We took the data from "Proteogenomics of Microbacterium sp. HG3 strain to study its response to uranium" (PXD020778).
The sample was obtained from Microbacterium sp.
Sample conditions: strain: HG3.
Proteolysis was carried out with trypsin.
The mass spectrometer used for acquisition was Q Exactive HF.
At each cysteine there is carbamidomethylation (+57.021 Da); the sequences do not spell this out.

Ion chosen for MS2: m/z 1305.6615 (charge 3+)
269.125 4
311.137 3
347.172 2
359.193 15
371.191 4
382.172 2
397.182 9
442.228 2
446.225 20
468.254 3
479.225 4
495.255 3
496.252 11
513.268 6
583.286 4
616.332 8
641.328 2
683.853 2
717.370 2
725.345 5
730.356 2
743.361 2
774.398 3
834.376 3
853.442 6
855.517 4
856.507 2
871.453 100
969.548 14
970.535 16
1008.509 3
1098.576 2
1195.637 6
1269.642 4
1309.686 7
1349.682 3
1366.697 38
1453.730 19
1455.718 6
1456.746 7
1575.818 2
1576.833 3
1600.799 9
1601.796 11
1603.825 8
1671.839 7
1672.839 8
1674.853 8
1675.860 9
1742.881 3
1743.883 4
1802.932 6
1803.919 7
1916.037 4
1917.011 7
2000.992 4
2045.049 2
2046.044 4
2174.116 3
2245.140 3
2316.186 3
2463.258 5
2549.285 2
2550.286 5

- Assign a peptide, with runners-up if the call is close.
  VGTLTLNRNPENFFAQIEQAAFSPGNQVPGTGISPDK
Conf.: 0.99

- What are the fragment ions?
    269.125 internal-PGN
  347.172 internal-FAQ
  359.193 y3
  371.191 internal-QIE
  397.182 internal-PGNQ
  442.228 internal-AQIE
  446.225 y4
  496.252 internal-PGNQV
  513.268 internal-PGTGIS
  616.332 y6
  683.853 y14++
  717.370 y7
  774.398 y8
  853.442 y9-H2O
  855.517 b8
  871.453 y9
  969.548 b9
  1098.576 y11
  1195.637 b11
  1269.642 y13
  1309.686 b12
  1349.682 y14-NH3
  1366.697 y14
  1453.730 y15
  1456.746 b13
  1600.799 y16
  1601.796 y16 isotope
  1603.825 b14
  1671.839 y17
  1672.839 y17 isotope
  1674.853 b15
  1675.860 b15 isotope
  1742.881 y18
  1743.883 y18 isotope
  1802.932 b16
  2045.049 b18
  2046.044 b18 isotope
  2549.285 b23
  2550.286 b23 isotope

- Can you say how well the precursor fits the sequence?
  The theoretical m/z is 1305.6606, which gives an error of +0.7 ppm.

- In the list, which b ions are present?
  b8, b9, b11, b12, b13, b14, b15, b16, b18 and b23.